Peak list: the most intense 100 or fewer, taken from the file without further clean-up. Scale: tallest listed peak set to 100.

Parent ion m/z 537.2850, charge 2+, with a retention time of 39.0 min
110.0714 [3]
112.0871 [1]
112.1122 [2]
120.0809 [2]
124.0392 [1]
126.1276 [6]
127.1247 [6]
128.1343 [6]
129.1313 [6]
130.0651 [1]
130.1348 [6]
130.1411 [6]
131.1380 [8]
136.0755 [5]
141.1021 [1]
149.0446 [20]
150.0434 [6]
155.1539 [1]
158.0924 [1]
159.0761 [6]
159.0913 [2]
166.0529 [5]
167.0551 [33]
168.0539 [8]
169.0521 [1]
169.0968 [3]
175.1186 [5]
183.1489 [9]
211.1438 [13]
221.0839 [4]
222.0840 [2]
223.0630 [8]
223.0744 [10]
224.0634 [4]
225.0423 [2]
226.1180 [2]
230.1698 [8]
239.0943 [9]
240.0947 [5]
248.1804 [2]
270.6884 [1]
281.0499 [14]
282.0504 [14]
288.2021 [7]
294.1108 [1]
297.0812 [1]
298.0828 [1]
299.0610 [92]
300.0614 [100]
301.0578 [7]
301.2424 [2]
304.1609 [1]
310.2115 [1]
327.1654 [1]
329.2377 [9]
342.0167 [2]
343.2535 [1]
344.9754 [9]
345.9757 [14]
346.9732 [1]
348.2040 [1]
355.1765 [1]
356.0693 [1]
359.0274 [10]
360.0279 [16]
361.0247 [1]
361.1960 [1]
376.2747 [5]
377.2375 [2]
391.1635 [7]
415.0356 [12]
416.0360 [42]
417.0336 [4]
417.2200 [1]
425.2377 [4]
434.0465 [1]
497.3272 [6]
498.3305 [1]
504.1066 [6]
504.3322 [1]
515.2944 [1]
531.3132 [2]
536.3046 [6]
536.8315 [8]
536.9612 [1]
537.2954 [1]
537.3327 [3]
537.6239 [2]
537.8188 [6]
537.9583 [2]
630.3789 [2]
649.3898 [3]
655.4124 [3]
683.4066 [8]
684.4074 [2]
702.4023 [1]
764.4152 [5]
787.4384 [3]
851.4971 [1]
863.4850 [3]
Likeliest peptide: [+229.1629]-VPAWPAGM[+15.9949] [0.75] or anything else [0.25]
Peak assignments:
reporter	126.1276
reporter	127.1247
reporter	128.1343
reporter	129.1313
reporter	130.1348
reporter	130.1411
reporter	131.1380
y2-CH4SO	159.0761
immonium W	159.0913
y1	166.0529
y2	223.0744
intact tag	230.1698
y3	294.1108
a1	301.2424
y4-CH4SO	327.1654
b1	329.2377
y4	391.1635
b3	497.3272
b3 isotope	498.3305
a4	655.4124
b4	683.4066
b4 isotope	684.4074
b6	851.4971

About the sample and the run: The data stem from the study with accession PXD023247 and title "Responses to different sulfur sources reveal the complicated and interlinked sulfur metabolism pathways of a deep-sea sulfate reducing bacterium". The sample originates from Oceanidesulfovibrio marinus. Experimental condition: run type: fraction series; strain: CS1; material: cells. Peptides were generated by digestion with trypsin. Precursors were fragmented using HCD; instrument: Q Exactive Plus.